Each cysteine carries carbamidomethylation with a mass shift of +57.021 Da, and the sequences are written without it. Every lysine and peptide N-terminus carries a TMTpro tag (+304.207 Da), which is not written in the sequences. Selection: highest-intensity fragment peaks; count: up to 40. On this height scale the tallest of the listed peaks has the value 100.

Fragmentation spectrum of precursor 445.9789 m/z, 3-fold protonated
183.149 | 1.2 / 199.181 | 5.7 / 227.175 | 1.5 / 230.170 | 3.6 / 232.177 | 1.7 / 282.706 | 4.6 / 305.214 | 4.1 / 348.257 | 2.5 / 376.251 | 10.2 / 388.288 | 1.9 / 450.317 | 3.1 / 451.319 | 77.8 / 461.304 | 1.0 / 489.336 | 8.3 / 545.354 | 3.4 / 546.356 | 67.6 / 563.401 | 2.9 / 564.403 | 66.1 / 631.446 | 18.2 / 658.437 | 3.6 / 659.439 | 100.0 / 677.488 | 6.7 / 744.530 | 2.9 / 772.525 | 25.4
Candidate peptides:
- AGIILLK [95%]
Mods: only the fixed ones | Elemental formula: C51[13C]14H116N10[15N]4O14 | Explained intensity: 93% | Backbone bonds with an ion: 5 of 6 | Protein: Obg-like ATPase 1 (Ola1, B1AYJ9) | Protein positions: 252-258 | Organism: Mus musculus | Precursor neutral mass: 1334.915 Da | Order not shown by the fragments: G2-I3
Annotated peaks: internal II-CO (199.181) | internal II (227.175) | y2^2 (282.706) | tag ion (305.214) | a1 (348.257) | b1 (376.251) | y1 (451.319) | b3 (546.356) | y2 (564.403) | a4 (631.446) | b4 (659.439) | y3 (677.488) | a5 (744.530) | b5 (772.525)

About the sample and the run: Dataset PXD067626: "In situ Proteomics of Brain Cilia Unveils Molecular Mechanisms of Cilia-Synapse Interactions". Sample source (organism): Mus musculus. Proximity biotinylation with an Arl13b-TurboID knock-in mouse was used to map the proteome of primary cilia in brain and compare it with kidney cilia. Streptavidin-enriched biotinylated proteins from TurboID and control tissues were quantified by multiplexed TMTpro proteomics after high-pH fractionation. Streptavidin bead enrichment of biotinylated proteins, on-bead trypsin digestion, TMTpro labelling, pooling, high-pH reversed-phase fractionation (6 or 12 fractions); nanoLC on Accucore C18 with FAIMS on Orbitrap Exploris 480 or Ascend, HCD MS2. Sample conditions: extract: streptavidin-enriched biotinylated proteins; fraction: fraction 11. Digestion: trypsin. Fragmented using HCD.